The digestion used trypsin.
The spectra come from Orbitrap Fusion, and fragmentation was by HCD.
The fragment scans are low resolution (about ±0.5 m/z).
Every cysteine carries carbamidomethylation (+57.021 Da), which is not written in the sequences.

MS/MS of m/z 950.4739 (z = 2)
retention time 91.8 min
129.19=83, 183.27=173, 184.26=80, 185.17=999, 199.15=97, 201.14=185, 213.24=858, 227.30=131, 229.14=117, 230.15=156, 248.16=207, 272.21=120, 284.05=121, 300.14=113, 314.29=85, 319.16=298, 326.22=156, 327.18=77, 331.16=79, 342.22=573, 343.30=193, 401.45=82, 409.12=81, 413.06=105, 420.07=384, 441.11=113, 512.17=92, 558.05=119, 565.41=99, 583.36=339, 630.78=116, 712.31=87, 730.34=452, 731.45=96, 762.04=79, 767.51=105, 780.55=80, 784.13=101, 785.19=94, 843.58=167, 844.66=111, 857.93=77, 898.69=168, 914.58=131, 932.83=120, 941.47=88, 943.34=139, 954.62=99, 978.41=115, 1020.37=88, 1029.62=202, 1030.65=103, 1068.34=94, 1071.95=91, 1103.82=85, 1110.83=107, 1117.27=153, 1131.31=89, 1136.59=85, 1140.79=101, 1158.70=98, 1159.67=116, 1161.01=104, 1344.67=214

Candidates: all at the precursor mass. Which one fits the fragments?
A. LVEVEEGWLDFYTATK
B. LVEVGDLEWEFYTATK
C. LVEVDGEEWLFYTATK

C, i.e. LVEVDGEEWLFYTATK.

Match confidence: very high
Labelled peaks: y(1)-18 at 129.19, a(2) at 185.17, b(2) at 213.24, y(2)-18 at 230.15, y(2) at 248.16, a(3) at 314.29, y(3) at 319.16, b(3) at 342.22, y(4) at 420.07, b(4) at 441.11, y(5)-18 at 565.41, y(5) at 583.36, y(6)-18 at 712.31, y(6) at 730.34, y(6) M+1 at 731.45, y(7) at 843.58, y(7) M+1 at 844.66, parent-18^2 at 941.47, y(8) at 1029.62, y(8) M+1 at 1030.65, y(9) at 1158.70, y(11) at 1344.67